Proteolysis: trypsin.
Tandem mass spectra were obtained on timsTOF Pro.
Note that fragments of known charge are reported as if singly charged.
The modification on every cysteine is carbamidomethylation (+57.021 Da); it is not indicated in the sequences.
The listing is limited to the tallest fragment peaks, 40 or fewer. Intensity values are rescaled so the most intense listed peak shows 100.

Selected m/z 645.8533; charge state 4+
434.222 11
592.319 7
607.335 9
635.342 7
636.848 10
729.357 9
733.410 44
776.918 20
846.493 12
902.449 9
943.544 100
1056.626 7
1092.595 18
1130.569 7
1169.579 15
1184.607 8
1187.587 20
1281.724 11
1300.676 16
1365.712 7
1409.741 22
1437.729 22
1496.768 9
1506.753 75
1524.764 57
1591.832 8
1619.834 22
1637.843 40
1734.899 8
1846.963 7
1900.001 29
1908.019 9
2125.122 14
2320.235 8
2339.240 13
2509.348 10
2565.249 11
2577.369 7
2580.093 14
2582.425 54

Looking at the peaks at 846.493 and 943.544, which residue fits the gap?
Here the gap is 97.051, a match for proline (P) with its residue mass of 97.053.

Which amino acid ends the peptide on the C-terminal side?
That is lysine (K).

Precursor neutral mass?
M = (m/z − 1.00728) × 4 = 2579.384 Da.

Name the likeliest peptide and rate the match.
- AGLNVHNSHVTGLHSLPIVSITADK (prob. 99%)

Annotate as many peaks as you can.
434.222 y4+; 592.319 b6+; 733.410 y7+; 846.493 y8+; 943.544 y9+; 1056.626 y10+; 1130.569 b11+; 1169.579 b12-H2O+; 1187.587 b12+; 1300.676 b13+; 1409.741 a14+; 1437.729 b14+; 1496.768 a15+; 1506.753 b15-H2O+; 1524.764 b15+; 1619.834 b16-H2O+; 1637.843 b16+; 1734.899 b17+; 2339.240 y22+; 2509.348 y24+

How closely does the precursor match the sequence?
Using the theoretical m/z of 645.8528, one obtains an error of +0.8 ppm.